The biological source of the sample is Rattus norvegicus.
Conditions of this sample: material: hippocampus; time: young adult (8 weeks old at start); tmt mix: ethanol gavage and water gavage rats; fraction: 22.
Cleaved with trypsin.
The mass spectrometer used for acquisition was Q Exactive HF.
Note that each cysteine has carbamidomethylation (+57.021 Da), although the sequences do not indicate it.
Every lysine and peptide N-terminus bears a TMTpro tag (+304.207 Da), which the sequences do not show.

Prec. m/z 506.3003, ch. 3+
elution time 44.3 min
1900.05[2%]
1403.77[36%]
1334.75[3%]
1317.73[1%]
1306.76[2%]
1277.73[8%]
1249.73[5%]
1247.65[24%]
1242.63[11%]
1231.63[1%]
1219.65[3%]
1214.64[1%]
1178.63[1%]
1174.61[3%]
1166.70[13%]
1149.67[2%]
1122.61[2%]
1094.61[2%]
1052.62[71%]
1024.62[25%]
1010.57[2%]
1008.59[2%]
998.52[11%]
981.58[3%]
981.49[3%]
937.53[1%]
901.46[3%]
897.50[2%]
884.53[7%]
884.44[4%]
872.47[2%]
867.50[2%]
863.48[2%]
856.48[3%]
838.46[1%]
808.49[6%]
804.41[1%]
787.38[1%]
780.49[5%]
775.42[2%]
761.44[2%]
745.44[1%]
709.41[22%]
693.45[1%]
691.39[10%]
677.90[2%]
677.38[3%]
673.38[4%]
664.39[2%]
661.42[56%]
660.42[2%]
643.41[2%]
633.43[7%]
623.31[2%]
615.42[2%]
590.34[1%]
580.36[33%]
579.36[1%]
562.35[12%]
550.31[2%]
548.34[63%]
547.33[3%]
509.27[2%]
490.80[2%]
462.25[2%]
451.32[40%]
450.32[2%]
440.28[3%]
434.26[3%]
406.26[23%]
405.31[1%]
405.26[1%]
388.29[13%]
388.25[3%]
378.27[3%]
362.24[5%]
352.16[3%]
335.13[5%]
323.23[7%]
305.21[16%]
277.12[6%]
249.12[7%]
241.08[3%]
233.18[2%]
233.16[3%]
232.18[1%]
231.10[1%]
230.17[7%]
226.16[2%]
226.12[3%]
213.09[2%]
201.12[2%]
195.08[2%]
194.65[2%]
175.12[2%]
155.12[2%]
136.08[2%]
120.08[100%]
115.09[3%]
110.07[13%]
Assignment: GLSVFEEK
Reliability: 0.75
Lower-ranked matches: another sequence or form (prob. 0.25)
Explained peaks:
451.32: y1
226.16: y1++
580.36: y2
709.41: y3
856.48: y4
362.24: b1
562.35: b3
661.42: b4
808.49: b5
937.53: b6
691.39: y3-H2O
838.46: y4-H2O
643.41: b4-H2O
633.43: a4
780.49: a5
120.08: imm(F)
305.21: intact tag